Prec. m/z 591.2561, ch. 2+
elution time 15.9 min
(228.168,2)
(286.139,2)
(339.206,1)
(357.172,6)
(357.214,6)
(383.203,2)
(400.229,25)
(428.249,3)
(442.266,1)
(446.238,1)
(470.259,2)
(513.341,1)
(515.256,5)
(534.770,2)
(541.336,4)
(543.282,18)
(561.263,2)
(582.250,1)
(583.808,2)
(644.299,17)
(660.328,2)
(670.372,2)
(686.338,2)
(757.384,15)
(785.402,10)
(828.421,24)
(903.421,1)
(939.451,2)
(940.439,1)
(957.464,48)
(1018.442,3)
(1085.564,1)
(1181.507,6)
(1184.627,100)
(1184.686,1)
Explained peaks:
ion	m/z
y4	446.24
y5 +D	561.26
y6 +V	660.33
y9 +GGE	903.42
y10 +N(+0.98)	1018.44
precursor-H2O++	582.25
precursor	1181.51
Proposed peptides:
1. YN(+0.98)GGEVDSPSR: high
Modified residues: deamidation on N2 | Calculated monoisotopic mass: 1180.4996 Da | Explained intensity: 5% | Protein match: M28 Zn-Peptidase (CCNA_00933, A0A0H3C4Z2) | Protein positions: 258-268

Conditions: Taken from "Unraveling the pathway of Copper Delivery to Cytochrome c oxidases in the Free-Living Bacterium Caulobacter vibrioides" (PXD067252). The sample was prepared from Caulobacter vibrioides NA1000. Experimental condition: strain: NA1000; material: whole cells. Peptides were produced with trypsin as the protease. The spectra were recorded on timsTOF Pro.